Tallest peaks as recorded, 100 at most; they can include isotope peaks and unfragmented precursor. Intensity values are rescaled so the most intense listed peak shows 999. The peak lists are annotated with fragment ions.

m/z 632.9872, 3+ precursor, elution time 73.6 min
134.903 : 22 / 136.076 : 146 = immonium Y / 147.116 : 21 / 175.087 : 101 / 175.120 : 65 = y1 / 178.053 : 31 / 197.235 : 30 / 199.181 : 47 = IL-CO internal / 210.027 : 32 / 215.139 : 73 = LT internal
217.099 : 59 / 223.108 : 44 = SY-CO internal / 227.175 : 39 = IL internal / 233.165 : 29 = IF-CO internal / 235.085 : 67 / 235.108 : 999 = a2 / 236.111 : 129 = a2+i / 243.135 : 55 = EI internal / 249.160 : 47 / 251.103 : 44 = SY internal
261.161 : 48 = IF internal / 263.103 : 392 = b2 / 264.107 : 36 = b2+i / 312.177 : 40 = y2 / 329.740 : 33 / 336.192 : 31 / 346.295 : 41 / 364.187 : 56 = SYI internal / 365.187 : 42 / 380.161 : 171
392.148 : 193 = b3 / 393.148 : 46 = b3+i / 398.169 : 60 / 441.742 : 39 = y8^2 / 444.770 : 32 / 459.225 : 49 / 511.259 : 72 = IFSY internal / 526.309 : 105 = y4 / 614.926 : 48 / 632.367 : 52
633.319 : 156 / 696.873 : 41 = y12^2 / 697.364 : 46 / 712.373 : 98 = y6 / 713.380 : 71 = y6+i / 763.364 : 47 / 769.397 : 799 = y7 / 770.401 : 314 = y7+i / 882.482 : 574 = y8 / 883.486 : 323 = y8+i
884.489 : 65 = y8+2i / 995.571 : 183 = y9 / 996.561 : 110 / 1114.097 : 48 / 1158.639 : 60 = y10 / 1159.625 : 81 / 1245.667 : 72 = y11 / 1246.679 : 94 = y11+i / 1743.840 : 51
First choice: DFEIFSYILGGELTHR, near certain
PTMs: none
Error: -1.0 ppm
Organism: Gibberella zeae

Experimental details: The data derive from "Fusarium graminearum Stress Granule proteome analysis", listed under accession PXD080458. Origin (species): Fusarium graminearum. Sample conditions: extract: stress granule-enriched fraction. Cleaved with trypsin. MS used: Q Exactive.